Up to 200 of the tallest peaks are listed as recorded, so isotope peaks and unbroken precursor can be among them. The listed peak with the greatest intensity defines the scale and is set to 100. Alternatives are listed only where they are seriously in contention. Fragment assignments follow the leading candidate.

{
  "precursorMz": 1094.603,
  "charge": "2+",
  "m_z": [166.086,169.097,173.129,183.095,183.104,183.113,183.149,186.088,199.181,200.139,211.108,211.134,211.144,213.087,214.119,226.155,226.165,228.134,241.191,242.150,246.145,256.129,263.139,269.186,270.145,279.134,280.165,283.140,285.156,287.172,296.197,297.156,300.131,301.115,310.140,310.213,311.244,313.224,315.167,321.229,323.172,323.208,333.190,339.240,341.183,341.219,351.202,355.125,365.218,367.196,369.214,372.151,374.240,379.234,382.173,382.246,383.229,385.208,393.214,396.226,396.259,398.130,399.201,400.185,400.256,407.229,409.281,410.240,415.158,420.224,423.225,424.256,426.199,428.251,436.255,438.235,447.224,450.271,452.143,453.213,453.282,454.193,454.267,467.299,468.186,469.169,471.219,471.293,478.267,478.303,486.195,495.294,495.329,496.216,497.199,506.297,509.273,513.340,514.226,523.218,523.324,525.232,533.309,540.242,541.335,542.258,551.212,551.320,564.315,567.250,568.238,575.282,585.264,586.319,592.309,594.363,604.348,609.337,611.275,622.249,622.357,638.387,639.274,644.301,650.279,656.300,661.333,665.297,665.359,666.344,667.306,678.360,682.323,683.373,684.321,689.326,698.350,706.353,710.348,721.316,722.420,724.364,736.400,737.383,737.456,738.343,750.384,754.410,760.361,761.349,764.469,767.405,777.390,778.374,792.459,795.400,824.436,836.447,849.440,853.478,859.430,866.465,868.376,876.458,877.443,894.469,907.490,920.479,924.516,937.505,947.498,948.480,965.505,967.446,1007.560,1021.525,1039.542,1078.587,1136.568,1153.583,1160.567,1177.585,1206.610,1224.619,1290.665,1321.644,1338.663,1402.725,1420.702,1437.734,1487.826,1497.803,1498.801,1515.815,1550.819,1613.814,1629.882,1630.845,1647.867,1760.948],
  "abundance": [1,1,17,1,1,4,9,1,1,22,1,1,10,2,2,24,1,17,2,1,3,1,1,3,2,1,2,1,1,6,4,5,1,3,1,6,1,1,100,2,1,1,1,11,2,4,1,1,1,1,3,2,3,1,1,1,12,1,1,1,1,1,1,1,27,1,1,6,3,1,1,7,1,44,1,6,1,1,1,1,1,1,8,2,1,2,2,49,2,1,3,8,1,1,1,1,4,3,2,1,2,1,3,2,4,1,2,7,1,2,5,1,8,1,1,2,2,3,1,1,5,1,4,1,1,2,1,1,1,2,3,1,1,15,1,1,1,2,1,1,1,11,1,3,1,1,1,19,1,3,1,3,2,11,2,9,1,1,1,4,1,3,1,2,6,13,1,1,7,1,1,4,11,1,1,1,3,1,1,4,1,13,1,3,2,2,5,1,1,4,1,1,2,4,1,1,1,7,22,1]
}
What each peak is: 246.145 y2 +LN, 374.240 y3 +K, 471.293 y4 +P, 586.319 y5 +D, 683.373 y6 +P, 754.410 y7 +A, 853.478 y8 +V, 924.516 y9 +A, 1039.542 y10 +D, 1153.583 y11 +N, 1224.619 y12 +A, 1338.663 y13 +N, 1437.734 y14 +V, 1550.819 y15 +I, 1647.867 y16 +P, 824.436 y16^2, 1760.948 y17 +I, 315.167 b3 +SLN, 428.251 b4 +I, 541.335 b5 +I, 638.387 b6 +P, 228.134 y2-18, 453.282 y4-18, 454.267 y4-17, 665.359 y6-18, 666.344 y6-17, 736.400 y7-18, 737.383 y7-17, 836.447 y8-17, 907.490 y9-17, 1021.525 y10-18, 1136.568 y11-17, 1206.610 y12-18, 1321.644 y13-17, 1420.702 y14-17, 767.405 y15-17^2, 1630.845 y16-17, 183.113 b2-18, 297.156 b3-18, 410.240 b4-18, 523.324 b5-18, 1487.826 b15-18, 173.129 a2, 287.172 a3, 400.256 a4, 513.340 a5, 169.097 internal AP, 183.149 internal IP-28, 186.088 internal NA, 211.144 internal IP, 213.087 internal PD, 214.119 internal VN, 226.155 internal PK, 242.150 internal AVA, 285.156 internal VNA, 300.131 internal NAN, 301.115 internal AND, 310.140 internal PDP, 310.213 internal PIV, 339.240 internal PKL, 341.183 internal DPK, 341.219 internal LNI, 372.151 internal ANDA, 399.201 internal VNAN, 400.185 internal NDAV, 415.158 internal NAND, 424.256 internal PIVN, 438.235 internal PDPK, 495.294 internal PIVNA, 551.320 internal PDPKL, 609.337 internal PIVNAN
Candidate: SLNIIPIVNANDAVAPDPKLN (prob. 0.99)
Mods: none
Elemental formula: C97H162N26O31
Bond coverage: 17 of 20
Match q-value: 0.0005
Protein: Probable delta-1-pyrroline-5-carboxylate synthase (alh-13, P54889)
Residues: 216-236
Protein's organism: Caenorhabditis elegans
Neutral mass: 2187.191 Da
Peptide ends: one end was not made by the enzyme
Residues whose order the peaks leave open: S1-N3, L20-N21

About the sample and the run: The sample was sourced from Caenorhabditis elegans. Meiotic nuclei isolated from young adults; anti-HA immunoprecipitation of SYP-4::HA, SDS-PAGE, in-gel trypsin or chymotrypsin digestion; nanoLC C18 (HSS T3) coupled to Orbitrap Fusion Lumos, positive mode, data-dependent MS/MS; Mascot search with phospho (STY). Digest: chymotrypsin.